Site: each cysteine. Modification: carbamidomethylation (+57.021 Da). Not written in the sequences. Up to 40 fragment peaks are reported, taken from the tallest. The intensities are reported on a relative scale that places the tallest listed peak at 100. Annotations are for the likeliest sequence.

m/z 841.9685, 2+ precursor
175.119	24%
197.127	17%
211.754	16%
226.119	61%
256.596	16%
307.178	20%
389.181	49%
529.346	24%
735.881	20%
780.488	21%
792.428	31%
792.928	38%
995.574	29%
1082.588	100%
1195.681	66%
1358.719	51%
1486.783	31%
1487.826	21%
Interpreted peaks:
| m/z | ion |
|---|---|
| 175.119 | y1 +R |
| 529.346 | y5 |
| 995.574 | y9 |
| 1082.588 | y10 +S |
| 1195.681 | y11 +L |
| 1358.719 | y12 +Y |
| 1486.783 | y13 +Q |
| 792.428 | y14++ +P |
| 197.127 | b2 +VP |
| 307.178 | b3-H2O |
| 226.119 | internal-PQ |
| 389.181 | internal-PQY |
| 792.928 | y14++ M+1 |
What it could be: {"VPQYLSSEHLALGIR": 0.99}
Mods: none
Chemical formula: C76H123N21O22
Calculated mass: 1681.9152 Da
Error: +4.3 ppm
Intensity explained: 85%
Bond coverage: 8 of 14
From protein: Amino-acid-binding periplasmic abc transporter protein (Rmet_0690, Q1LQK0)
Organism: Cupriavidus metallidurans
Precursor neutral mass: 1681.922 Da
Peptide ends: one end was not made by the enzyme
Residues whose order the peaks leave open: S7-L10, A11-I14

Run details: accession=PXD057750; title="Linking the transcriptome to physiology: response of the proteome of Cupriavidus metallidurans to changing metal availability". The sample is from Cupriavidus metallidurans CH34. The sample: medium: Tris-buffered mineral salt medium with sodium gluconate. Proteolysis was carried out with trypsin. Spectra from Orbitrap Exploris 480, fragmentation method HCD.